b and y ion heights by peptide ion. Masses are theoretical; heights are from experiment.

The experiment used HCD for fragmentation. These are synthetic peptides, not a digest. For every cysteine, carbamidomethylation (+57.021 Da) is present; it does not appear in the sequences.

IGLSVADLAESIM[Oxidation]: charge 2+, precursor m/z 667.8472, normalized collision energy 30
166.053 100 = y1
171.113 5 = b2
279.137 22 = y2
284.197 5 = b3
366.169 11 = y3
371.229 3 = b4
495.212 6 = y4
541.334 2 = b6
566.249 7 = y5
656.361 10 = b7
769.445 6 = b8
840.483 5 = b9
969.525 5 = b10
1056.557 4 = b11

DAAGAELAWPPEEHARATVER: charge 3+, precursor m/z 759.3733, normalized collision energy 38
175.119 40 = y1
187.071 19 = b2
258.108 14 = b3
304.162 2 = y2
315.130 13 = b4
386.167 8 = b5
403.230 2 = y3
470.260 11 = y8²⁺
504.278 2 = y4
515.210 7 = b6
534.781 13 = y9²⁺
575.315 5 = y5
599.302 2 = y10²⁺
628.294 5 = b7
647.829 15 = y11²⁺
696.355 100 = y12²⁺
699.331 2 = b8
789.395 27 = y13²⁺
824.913 23 = y14²⁺
881.455 15 = y15²⁺
939.512 1 = y8
945.977 9 = y16²⁺
981.495 4 = y17²⁺
1010.006 5 = y18²⁺
1045.524 1 = y19²⁺
1294.650 2 = y11

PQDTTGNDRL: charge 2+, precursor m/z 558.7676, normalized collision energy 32
226.119 35 = b2
288.203 10 = y2
341.146 15 = b3
574.294 21 = y5
675.342 24 = y6
776.390 34 = y7
891.417 100 = y8
1019.475 43 = y9

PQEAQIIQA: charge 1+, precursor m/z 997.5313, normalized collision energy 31
218.114 2 = y2
226.119 42 = b2
331.198 6 = y3
355.161 66 = b3
426.198 52 = b4
554.257 100 = b5
667.341 85 = b6
780.425 22 = b7
908.484 6 = b8